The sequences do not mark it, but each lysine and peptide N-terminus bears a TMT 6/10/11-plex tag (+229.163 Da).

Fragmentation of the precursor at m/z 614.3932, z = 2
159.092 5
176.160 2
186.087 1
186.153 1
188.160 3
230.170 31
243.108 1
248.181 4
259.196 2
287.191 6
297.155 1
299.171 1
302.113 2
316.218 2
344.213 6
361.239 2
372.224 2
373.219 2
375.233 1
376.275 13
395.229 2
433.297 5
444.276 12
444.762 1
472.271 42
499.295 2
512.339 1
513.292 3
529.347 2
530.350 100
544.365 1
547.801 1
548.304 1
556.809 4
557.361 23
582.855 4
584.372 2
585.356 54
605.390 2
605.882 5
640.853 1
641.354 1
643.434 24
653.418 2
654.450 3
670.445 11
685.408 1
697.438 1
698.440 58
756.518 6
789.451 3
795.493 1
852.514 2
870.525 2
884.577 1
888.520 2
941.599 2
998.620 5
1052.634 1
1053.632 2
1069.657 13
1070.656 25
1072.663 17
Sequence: GGQILPGK (confidence 0.99)
Calculated mass: 1226.7753 Da
Error: -2.8 ppm
Matched intensity: 76%
Bonds covered: 7 of 7
Protein's organism: Drosophila melanogaster
Measured neutral mass: 1226.772 Da
Matched peaks: int. GQ (186.087), tag ion (230.170), a1+ (259.196), b1+ (287.191), int. GQI (299.171), a2+ (316.218), b2+ (344.213), y1+ (376.275), y2+ (433.297), a3+ (444.276), b3+ (472.271), y3-H2O+ (512.339), y3+ (530.350), a4+ (557.361), b4+ (585.356), precursor-H2O++ (605.390), precursor-NH3++ (605.882), y4+ (643.434), a5+ (670.445), b5+ (698.440), y5+ (756.518), b6+ (795.493), b7+ (852.514), y6+ (884.577), y7+ (941.599)

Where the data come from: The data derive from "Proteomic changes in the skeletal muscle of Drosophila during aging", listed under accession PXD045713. Sample species: Drosophila melanogaster. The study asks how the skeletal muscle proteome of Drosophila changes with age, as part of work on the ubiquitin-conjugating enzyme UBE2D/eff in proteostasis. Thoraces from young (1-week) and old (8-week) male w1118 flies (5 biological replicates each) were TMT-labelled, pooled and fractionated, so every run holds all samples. Conditions of this sample: run type: fraction series; strain: w1118; material: thorax (skeletal muscle), male; mixed conditions: age 1 week and 8 weeks; fraction: 1. Proteins were digested with trypsin. Instrument and fragmentation method: Orbitrap Fusion, HCD.